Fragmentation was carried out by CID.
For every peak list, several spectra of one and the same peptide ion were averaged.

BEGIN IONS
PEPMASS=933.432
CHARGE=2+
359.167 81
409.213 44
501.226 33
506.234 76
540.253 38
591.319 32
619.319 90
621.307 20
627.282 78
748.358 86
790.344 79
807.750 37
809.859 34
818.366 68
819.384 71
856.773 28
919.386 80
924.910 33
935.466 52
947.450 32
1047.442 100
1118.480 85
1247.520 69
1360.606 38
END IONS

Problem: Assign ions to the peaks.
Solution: 1047.44 (y8); 619.32 (b5); 748.36 (b6); 1118.48 (y9); 359.17 (b3); 919.39 (y7); 790.34 (y6); 627.28 (y5); 506.23 (b4); 1247.52 (y10); 818.37 (y13++); 409.21 (y3); 540.25 (y4); 1360.61 (y11); 809.86 (y13-NH3++); 924.91 (prec-NH3++); 947.45 (b8); 591.32 (a5)

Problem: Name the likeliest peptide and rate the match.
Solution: VMQFLEAQEYSMFSR (confidence 0.99)

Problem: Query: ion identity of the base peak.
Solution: Ion: y8. m/z: 1047.442. Corresponds to the last 8 residues (QEYSMFSR), charge 1+.

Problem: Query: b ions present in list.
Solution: b3, b4, b5, b6 and b8.

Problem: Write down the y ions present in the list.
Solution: y3, y4, y5, y6, y7, y8, y9, y10, y11 and y13.